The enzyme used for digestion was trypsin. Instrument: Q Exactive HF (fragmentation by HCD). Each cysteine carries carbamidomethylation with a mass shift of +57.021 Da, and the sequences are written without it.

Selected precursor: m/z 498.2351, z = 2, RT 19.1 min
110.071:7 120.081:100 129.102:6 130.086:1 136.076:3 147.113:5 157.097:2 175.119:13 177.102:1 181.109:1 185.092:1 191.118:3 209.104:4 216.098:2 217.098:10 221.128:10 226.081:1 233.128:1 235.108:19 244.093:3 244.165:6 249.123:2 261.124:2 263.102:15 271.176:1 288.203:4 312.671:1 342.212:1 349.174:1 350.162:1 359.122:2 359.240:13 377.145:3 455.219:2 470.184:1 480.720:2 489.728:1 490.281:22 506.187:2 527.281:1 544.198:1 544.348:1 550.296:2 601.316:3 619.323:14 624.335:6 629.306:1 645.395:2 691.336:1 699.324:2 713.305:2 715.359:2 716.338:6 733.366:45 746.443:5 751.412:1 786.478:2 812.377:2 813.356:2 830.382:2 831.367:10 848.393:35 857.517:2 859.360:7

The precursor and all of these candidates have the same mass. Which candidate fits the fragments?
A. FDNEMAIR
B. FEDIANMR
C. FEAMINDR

A

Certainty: near certain
Interpreted peaks: 120.081 imm(F); 733.366 y6; 848.393 y7; 490.281 y4; 235.108 a2; 263.102 b2; 619.323 y5; 359.240 y3; 175.119 y1; 831.367 y7-NH3; 716.338 y6-NH3; 288.203 y2; 377.145 b3; 601.316 y5-H2O; 244.093 internal NE; 359.122 internal DNE; 216.098 internal NE-CO; 715.359 y6-H2O; 506.187 b4; 830.382 y7-H2O; 271.176 y2-NH3; 342.212 y3-NH3; 226.081 internal NE-H2O